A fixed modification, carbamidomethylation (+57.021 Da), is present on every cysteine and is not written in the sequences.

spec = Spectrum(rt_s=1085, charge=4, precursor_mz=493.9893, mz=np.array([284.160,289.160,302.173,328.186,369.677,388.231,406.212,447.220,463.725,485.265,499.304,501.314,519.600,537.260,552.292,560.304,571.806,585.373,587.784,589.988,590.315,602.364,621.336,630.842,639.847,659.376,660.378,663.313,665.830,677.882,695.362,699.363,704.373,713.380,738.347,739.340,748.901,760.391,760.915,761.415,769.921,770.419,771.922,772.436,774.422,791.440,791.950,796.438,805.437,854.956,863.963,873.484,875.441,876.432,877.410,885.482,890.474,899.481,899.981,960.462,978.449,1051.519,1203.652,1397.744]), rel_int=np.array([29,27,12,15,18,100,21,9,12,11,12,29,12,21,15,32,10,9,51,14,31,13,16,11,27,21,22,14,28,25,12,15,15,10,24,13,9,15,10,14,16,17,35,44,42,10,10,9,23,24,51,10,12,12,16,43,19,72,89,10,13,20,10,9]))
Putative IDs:
* EALEAEGVTFDERDHVR: highly likely
Chemical formula: C83H129N25O31
Calculated mass: 1971.9286 Da
Intensity explained: 9%
Bond coverage: 5 of 16
Protein match: 6-O-methylguanine DNA methyltransferase, DNA-binding domain protein (MXAN_3403, Q1D6X3)
Protein positions: 81-97
Measured neutral mass: 1971.928 Da
Order not shown by the fragments: E1-E6, G7-V8, E12-R17
Fragment ions:
y(6)(2+)	406.212
y(7)(2+)	463.725
y(8)(2+)	537.260
y(9)(2+)	587.784
y(11)(2+)	665.830
Looks chimeric with: DVLVIGDGAK, charge 2, m/z 493.78; its peaks: b(3) 328.186, y(5) 447.220, y(6) 560.304, y(7) 659.376

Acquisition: Origin (species): Myxococcus xanthus. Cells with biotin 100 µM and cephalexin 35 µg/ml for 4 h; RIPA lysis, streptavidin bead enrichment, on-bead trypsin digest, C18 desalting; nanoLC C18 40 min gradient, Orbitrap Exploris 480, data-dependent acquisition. Experimental condition: material: cells; treatment: biotin 100 µM and cephalexin 35 µg/ml; time: 4 h; medium: 1% CTT liquid medium; extract: streptavidin enrichment of biotinylated proteins, on-bead tryptic digest. For digestion, trypsin was used. The instrument in this experiment was Orbitrap Exploris 480; ions were fragmented by HCD.